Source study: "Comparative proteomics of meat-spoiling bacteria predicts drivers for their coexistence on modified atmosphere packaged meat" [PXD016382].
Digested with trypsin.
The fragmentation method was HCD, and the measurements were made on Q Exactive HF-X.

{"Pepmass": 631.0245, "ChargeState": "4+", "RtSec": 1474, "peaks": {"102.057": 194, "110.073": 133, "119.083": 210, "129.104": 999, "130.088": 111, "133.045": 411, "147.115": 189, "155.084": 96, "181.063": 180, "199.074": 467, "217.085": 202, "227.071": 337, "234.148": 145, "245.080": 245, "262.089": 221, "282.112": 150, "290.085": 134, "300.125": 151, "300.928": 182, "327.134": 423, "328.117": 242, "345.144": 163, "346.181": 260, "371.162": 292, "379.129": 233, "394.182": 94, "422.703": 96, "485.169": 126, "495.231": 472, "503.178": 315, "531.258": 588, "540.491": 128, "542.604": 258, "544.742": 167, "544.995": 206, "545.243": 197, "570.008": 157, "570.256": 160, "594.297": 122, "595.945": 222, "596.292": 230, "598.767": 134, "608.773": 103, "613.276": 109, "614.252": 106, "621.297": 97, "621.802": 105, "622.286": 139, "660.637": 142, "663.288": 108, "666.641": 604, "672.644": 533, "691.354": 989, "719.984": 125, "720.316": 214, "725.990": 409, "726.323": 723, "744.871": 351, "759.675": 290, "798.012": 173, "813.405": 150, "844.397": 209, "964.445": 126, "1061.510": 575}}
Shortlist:
- EDTC[Carbamidomethyl]ETC[Carbamidomethyl]HGNGAKPGTDPVTC[Carbamidomethyl]SK (confidence 99%)
Modified residues: carbamidomethylation on C4, carbamidomethylation on C7 and carbamidomethylation on C21 | Calculated monoisotopic mass: 2520.0315 Da | Mass error: +14.8 ppm | Intensity explained: 69% | Backbone bonds with an ion: 15 of 22 | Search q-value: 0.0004 | Order not fixed by the main ion series: E5-T6, G9-K13, G15-D17
Marked peaks: 102.06 a1; 110.07 H immonium; 129.10 y1-18; 130.09 y1-17; 133.05 C(cam) immonium; 147.12 y1; 155.08 internal-PG; 217.09 a2; 227.07 b2-18; 234.15 y2; 245.08 b2; 262.09 internal-TC[Carbamidomethyl]; 290.09 internal-C[Carbamidomethyl]E; 328.12 b3-18; 346.18 y6^2; 371.16 internal-PGTD; 394.18 y3; 495.23 y4; 531.26 y10^2; 542.60 y16^3; 544.74 y20^4; 545.00 y20^4 M+1; 545.24 internal-PVTC[Carbamidomethyl]S; 570.01 y21^4; 570.26 y21^4 M+1; 594.30 y5; 595.95 y17^3; 598.77 y22^4; 672.64 y19^3; 691.35 y6; 725.99 y20^3; 726.32 y20^3 M+1; 744.87 y15^2; 759.68 y21^3; 798.01 y22^3; 813.41 y16^2; 964.45 y9; 1061.51 y10